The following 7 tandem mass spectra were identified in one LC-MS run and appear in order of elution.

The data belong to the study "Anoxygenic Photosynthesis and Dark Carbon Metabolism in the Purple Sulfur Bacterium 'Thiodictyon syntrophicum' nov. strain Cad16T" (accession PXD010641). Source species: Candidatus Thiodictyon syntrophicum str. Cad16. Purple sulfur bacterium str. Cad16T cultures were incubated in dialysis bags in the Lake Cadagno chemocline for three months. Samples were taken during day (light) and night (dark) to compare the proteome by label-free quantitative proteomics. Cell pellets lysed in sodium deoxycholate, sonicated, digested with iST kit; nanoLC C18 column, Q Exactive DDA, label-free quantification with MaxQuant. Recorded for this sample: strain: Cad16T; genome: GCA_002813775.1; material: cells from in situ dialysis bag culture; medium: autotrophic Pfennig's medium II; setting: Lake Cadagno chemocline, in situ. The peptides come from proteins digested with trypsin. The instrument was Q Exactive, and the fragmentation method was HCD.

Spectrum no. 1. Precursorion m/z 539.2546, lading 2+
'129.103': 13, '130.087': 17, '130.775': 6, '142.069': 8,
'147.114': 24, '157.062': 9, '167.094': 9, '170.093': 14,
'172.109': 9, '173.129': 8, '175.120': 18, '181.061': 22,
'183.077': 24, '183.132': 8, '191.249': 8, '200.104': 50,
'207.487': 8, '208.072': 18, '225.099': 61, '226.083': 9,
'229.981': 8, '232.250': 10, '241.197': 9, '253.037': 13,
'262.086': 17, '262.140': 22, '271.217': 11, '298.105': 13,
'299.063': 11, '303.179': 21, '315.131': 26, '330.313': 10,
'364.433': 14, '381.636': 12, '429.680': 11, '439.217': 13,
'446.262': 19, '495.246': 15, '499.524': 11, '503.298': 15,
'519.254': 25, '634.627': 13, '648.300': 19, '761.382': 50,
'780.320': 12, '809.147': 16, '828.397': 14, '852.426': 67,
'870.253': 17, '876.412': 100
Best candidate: AQDLESEQR with an M+2 precursor - 90%
Modifications: none
Cleavages seen: 6 of 8
Protein: Uncharacterized protein (THSYN_15405, A0A2K8U9B9)
Protein positions: 42-50
Taxon: Candidatus Thiodictyon
Peak annotations:
ion	m/z
y1	175.120
y2	303.179
y4	519.254
y5	648.300
y6	761.382
y7	876.412
b2	200.104
b3	315.131
b2-NH3	183.077
b3-NH3	298.105
a2	172.109

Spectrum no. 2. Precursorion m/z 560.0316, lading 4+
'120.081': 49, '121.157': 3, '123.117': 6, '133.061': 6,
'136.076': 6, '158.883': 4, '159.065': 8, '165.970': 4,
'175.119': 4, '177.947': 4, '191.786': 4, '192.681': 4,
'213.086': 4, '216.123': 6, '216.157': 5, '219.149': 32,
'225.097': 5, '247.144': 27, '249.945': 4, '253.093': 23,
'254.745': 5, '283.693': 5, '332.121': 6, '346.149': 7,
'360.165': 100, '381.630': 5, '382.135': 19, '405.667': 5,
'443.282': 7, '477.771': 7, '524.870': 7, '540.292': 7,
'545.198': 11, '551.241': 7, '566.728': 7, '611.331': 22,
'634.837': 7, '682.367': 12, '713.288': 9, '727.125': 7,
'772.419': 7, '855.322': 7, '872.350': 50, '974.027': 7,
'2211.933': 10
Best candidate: DHEYPALAAHQALHAAFFAR with an M+1 precursor - 90%
Modifications: none
Cleavages seen: 9 of 19
Protein: Hemerythrin (THSYN_10140, A0A2K8U6Q0)
Protein positions: 67-86
Taxon: Candidatus Thiodictyon
Peak annotations:
ion	m/z
y1	175.119
y4	540.292
y5	611.331
y6	682.367
y11 2+	634.837
b2	253.093
b3	382.135
b4	545.198
b6	713.288
a2	225.097
immonium F	120.081
immonium Y	136.076

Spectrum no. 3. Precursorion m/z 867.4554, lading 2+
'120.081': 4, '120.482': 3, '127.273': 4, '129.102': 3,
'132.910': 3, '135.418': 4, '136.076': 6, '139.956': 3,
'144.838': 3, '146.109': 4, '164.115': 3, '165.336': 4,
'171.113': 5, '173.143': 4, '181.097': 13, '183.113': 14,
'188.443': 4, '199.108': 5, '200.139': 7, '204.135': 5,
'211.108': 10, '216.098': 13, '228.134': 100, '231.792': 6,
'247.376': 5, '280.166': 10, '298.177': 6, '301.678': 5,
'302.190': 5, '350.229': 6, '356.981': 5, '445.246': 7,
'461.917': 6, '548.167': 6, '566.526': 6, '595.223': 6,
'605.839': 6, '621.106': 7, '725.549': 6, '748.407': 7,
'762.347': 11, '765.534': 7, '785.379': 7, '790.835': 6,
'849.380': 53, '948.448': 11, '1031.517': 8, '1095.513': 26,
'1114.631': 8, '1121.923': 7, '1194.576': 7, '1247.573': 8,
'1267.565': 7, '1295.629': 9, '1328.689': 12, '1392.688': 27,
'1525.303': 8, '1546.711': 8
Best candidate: LNIPTVFVSGGPM[+15.9949]EAGK with an M+1 precursor - 99%
Modifications: oxidation on M13
Cleavages seen: 9 of 16
Protein: Dihydroxy-acid dehydratase (ilvD, A0A2K8U7H3)
Protein positions: 136-152
Taxon: Candidatus Thiodictyon
Peak annotations:
ion	m/z
y2	204.135
y8	762.347
y9	849.380
y10	948.448
y11	1095.513
y12	1194.576
y13	1295.629
y14	1392.688
b2	228.134
y1-H2O	129.102
y9-CH4SO	785.379
y11-CH4SO	1031.517
y14-CH4SO	1328.689
b2-NH3	211.108
a2	200.139
internal-PT-CO	171.113
internal-PT-H2O	181.097
internal-PT	199.108
internal-PTV-H2O	280.166
internal-PTV	298.177
internal-PTVF	445.246
immonium F	120.081

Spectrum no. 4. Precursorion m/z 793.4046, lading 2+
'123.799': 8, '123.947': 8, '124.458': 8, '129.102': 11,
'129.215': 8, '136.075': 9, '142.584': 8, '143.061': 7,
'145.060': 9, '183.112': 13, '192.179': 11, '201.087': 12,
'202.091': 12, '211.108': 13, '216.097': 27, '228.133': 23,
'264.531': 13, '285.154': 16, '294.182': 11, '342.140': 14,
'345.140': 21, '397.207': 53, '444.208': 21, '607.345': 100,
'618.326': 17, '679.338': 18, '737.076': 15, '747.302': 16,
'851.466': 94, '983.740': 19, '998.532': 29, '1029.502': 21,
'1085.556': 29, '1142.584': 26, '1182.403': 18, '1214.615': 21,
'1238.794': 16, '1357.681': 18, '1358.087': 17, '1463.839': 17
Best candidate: LNGSGASFPFPIYSK with an M+1 precursor - 90%
Modifications: none
Cleavages seen: 7 of 14
Protein: Phosphate-binding protein PstS (THSYN_30830, A0A2K8UII5)
Protein positions: 31-45
Taxon: Candidatus Thiodictyon
Peak annotations:
ion	m/z
y3	397.207
y5	607.345
y7	851.466
y8	998.532
y9	1085.556
y13	1357.681
y13 2+	679.338
b2	228.133
b3	285.154
y1-H2O	129.102
b2-NH3	211.108
internal-GS	145.060
internal-SGA	216.097
internal-PFPIY	618.326
immonium Y	136.075

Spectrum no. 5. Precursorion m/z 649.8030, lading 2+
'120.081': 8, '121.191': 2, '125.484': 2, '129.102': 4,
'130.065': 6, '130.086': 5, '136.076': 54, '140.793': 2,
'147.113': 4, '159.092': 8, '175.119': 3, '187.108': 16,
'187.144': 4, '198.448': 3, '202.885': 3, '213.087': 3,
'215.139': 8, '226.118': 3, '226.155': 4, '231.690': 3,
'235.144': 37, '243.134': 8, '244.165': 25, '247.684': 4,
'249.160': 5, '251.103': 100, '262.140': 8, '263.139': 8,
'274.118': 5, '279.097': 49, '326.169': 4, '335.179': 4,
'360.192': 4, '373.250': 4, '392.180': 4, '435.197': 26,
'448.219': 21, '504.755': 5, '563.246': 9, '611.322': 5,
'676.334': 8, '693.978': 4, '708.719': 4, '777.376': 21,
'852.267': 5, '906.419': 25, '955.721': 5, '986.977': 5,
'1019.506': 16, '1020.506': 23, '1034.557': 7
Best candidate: DYLETLDWDK with an M+1 precursor - 99%
Modifications: none
Cleavages seen: 8 of 9
Protein: Phosphoribosylaminoimidazole-succinocarboxamide synthase (purC, A0A2K8U841)
Protein positions: 256-265
Taxon: Candidatus Thiodictyon
Peak annotations:
ion	m/z
y1	147.113
y2	262.140
y3	448.219
y4	563.246
y5	676.334
y6	777.376
y7	906.419
y8	1019.506
b2	279.097
b3	392.180
y1-H2O	129.102
y1-NH3	130.086
a2	251.103
internal-TL-CO	187.144
internal-TL	215.139
internal-LE	243.134
immonium Y	136.076
immonium W	159.092
y8 M+1	1020.506

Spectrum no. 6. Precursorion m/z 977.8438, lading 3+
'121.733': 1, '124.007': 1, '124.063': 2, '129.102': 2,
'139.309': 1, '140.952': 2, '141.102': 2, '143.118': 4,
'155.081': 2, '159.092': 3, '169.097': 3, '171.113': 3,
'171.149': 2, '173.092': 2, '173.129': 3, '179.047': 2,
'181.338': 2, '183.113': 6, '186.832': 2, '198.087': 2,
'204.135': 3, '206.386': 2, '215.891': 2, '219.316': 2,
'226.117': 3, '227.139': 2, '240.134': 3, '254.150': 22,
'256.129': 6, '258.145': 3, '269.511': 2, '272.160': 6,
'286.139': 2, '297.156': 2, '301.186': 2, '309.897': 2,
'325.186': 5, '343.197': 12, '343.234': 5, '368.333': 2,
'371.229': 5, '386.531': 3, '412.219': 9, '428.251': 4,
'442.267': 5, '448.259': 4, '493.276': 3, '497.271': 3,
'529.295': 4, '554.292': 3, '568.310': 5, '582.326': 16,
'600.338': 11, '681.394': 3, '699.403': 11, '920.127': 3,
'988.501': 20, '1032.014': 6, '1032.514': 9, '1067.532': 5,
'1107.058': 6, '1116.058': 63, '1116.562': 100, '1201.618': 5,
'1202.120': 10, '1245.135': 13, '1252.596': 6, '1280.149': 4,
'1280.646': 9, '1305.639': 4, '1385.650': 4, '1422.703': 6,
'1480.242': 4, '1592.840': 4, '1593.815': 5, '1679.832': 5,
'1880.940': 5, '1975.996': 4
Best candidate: VTAVASGLPASPGAASGIAVFDADRAEMLGK with an M+2 precursor - 90%
Modifications: none
Cleavages seen: 13 of 30
Protein: Pyruvate, phosphate dikinase (THSYN_04510, A0A2K8U4G1)
Protein positions: 393-423
Taxon: Candidatus Thiodictyon
Peak annotations:
ion	m/z
y2	204.135
y4	448.259
y11	1252.596
y13	1422.703
y16	1679.832
y20	1975.996
y20 2+	988.501
y21 2+	1032.014
y22 2+	1067.532
y23 2+	1116.058
y27 2+	1280.149
b3	272.160
b4	371.229
b5	442.267
b6	529.295
b8	699.403
y1-H2O	129.102
y23-H2O 2+	1107.058
b2-H2O	183.113
b3-H2O	254.150
b7-H2O	568.310
b8-H2O	681.394
a2	173.129
a4	343.234
internal-PGA	226.117
internal-VAS-H2O	240.134
internal-PAS	256.129
internal-VAS	258.145
internal-PGAA	297.156
internal-TAVA	343.197
y21 2+ M+1	1032.514
y23 2+ M+1	1116.562
y27 2+ M+1	1280.646

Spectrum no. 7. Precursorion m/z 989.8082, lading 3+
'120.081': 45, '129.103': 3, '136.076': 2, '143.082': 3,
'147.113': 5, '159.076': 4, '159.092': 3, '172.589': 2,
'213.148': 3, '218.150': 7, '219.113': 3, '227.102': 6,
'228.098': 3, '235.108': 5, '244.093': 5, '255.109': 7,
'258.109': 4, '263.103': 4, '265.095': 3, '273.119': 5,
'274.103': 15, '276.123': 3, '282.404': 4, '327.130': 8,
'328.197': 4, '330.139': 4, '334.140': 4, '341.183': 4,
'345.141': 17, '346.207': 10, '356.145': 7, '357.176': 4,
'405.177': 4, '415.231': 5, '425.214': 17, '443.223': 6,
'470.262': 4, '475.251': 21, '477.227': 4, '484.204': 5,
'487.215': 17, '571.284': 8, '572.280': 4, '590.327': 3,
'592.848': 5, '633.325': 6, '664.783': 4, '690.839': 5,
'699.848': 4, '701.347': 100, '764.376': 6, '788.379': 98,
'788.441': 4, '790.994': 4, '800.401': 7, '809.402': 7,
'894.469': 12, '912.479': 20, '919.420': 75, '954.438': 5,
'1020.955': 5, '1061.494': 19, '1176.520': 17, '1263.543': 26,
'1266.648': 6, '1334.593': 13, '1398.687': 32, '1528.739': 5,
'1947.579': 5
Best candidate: GSGAGIQDLINGTVDFAASDAAM[+15.9949]SPEEQAK with an M+1 precursor - 85%
Modifications: oxidation on M23
Cleavages seen: 12 of 29
Protein: Phosphate-binding protein PstS (THSYN_30830, A0A2K8UII5)
Protein positions: 65-94
Taxon: Candidatus Thiodictyon
Peak annotations:
ion	m/z
y1	147.113
y2	218.150
y3	346.207
y4	475.251
y6	701.347
y7	788.379
b4	273.119
b5	330.139
b6	443.223
b7	571.284
b10	912.479
b15	1398.687
y1-H2O	129.103
y3-H2O	328.197
b4-H2O	255.109
b6-H2O	425.214
b10-H2O	894.469
b16-NH3	1528.739
a6	415.231
internal-AA	143.082
internal-GT	159.076
internal-FA	219.113
internal-PE	227.102
internal-DF-CO	235.108
internal-QD	244.093
internal-EQ	258.109
internal-DF	263.103
internal-ASD	274.103
internal-DFA	334.140
internal-AASD	345.141
internal-PEE	356.145
internal-IQD	357.176
internal-DFAA	405.177
internal-IQDL	470.262
internal-PEEQ	484.204
immonium F	120.081